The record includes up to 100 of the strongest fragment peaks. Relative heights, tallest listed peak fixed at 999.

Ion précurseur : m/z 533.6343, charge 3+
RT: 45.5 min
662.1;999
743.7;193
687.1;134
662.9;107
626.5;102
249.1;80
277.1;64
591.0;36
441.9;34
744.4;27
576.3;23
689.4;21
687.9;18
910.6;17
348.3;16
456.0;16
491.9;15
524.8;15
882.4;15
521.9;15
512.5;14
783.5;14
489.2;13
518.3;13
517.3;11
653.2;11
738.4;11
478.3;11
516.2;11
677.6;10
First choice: IYAAVVHGVLSGDAVK
Confidence: 0.99
PTMs: none
Molecular formula: C73H119N19O21
Precursor error: -1.1 ppm
Backbone bonds with an ion: 6 of 15
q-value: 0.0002
Order not fixed by the main ion series: V5-V9, S11-K16
Peak assignments:
576.3 y6
689.4 y7
591.0 y12 2+
626.5 y13 2+
662.1 y14 2+
441.9 y14 3+
743.7 y15 2+
277.1 b2
249.1 a2

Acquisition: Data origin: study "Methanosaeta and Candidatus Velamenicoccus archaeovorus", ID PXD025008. Sample conditions: run type: fraction series; organism: Methanosaeta and Candidatus Velamenicoccus archaeovorus (enrichment culture); material: cells; medium: methanogenic medium with limonene as carbon source; extract: 10 000 S pellet (10kS cells); fraction: gel slice 02. The enzyme used for digestion was trypsin. Acquired on LTQ Orbitrap Velos with CID. Low-resolution MS/MS; allow 0.5 m/z on fragment masses.